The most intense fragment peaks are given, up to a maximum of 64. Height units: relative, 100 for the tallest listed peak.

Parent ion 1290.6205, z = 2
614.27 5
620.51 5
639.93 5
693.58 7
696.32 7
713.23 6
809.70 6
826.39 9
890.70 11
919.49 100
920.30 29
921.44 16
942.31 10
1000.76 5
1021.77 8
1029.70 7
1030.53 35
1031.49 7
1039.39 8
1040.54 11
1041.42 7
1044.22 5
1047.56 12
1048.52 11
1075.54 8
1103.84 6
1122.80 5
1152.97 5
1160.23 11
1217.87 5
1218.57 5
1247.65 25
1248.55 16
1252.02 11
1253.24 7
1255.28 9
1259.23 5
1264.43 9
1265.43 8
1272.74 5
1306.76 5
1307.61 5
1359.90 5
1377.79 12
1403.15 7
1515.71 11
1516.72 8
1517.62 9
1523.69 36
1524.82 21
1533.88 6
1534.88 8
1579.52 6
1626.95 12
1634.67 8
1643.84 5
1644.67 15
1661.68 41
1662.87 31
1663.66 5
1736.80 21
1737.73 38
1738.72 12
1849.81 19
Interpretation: VNTETGEIGGVFESIQPSDTDLGSK (fairly high, 90%)
Modifications: none
Chemical formula: C109H174N28O44
Theoretical neutral mass: 2579.2239 Da
Intensity explained: 58%
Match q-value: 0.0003
Observed mass: 2579.226 Da
Order taken from the database: V1-E7, G9-V11, F12-E13, S14-I15, P17-D19, T20-K25
Labelled peaks: 620.51 is y6+; 919.49 is y9+ +PSD; 1047.56 is y10+ +Q; 1247.65 is y12+ +SI; 1523.69 is y14+ +FE; 1736.80 is y17+ +GGV; 1849.81 is y18+ +I; 1533.88 is b15+; 1661.68 is b16+ +Q; 1030.53 is y10-NH3+; 713.23 is b7-H2O+; 826.39 is b8-H2O+; 1039.39 is b11-H2O+; 1040.54 is b11-NH3+; 1515.71 is b15-H2O+; 1643.84 is b16-H2O+; 1644.67 is b16-NH3+; 920.30 is y9+ isotope; 1031.49 is y10-NH3+ isotope; 1041.42 is b11-NH3+ isotope; 1248.55 is y12+ isotope; 1524.82 is y14+ isotope; 1662.87 is b16+ isotope

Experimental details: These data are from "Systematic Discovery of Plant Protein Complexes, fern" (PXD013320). The biological source of the sample is Ceratopteris richardii. Recorded for this sample: run type: fraction series; material: frond extract; extract: native extract, size exclusion chromatography. Protease: trypsin. The mass spectrometer was Orbitrap Fusion. The fragment scans are low resolution (about ±0.5 m/z).